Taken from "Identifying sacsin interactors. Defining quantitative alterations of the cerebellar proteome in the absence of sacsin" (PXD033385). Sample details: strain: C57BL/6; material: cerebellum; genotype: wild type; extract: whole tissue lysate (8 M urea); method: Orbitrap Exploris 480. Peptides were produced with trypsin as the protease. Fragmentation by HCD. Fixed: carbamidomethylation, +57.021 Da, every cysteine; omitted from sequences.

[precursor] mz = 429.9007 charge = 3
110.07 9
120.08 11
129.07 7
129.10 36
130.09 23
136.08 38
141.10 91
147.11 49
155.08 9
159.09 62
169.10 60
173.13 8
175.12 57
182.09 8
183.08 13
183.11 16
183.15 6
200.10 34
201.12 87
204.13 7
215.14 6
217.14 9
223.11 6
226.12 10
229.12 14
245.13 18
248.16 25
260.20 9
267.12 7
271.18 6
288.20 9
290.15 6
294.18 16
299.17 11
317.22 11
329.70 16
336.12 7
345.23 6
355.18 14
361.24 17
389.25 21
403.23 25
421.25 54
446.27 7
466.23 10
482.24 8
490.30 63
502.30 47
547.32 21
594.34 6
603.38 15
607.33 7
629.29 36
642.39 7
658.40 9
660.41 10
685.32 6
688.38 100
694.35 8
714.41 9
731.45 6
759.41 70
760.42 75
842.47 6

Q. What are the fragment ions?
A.
- y1 +R, 175.12
- y2 +L, 288.20
- y3 +T, 389.25
- y4 +T, 490.30
- y5 +L, 603.38
- b2 +AQ, 200.10
- b3 +V, 299.17
- b6 +EQE, 685.32
- y6-H2O, 714.41
- y7-H2O, 842.47
- b2-H2O, 182.09
- b2-NH3, 183.08
- a3, 271.18

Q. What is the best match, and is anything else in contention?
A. AQVEQELTTLR
Certainty: 0.99